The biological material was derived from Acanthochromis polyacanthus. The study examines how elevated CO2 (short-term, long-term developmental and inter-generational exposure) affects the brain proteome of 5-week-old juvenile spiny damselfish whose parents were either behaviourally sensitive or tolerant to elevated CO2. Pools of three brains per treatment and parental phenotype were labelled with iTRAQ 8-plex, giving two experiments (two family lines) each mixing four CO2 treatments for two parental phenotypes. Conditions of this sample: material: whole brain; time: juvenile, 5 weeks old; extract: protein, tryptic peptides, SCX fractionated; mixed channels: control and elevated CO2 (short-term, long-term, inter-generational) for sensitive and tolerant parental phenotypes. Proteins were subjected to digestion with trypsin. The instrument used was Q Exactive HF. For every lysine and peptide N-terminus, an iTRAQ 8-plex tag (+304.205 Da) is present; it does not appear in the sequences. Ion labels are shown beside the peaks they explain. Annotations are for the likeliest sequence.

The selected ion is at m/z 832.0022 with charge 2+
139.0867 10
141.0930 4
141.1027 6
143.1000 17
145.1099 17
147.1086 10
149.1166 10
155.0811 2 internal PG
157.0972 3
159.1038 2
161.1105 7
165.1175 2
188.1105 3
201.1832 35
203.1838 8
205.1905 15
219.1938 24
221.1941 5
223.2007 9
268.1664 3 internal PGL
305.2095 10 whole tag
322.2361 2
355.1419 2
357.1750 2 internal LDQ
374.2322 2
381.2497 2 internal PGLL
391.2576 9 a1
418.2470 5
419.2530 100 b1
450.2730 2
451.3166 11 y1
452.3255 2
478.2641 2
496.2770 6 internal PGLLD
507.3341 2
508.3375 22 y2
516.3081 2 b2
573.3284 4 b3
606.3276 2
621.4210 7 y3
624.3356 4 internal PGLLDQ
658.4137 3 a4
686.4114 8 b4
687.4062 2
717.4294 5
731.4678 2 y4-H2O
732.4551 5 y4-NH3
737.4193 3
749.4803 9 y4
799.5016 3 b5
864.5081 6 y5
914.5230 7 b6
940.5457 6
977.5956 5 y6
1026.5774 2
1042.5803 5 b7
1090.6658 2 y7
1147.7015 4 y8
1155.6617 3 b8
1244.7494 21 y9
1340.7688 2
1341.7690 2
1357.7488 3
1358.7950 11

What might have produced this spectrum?
NPGLLDQIGK (confidence 0.99)

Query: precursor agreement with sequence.
Compared with the calculated m/z (832.0036), the error amounts to -1.6 ppm.

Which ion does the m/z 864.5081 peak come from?
Peak m/z 864.5081 -> y5: the last 5 residues (DQIGK), charge 1+.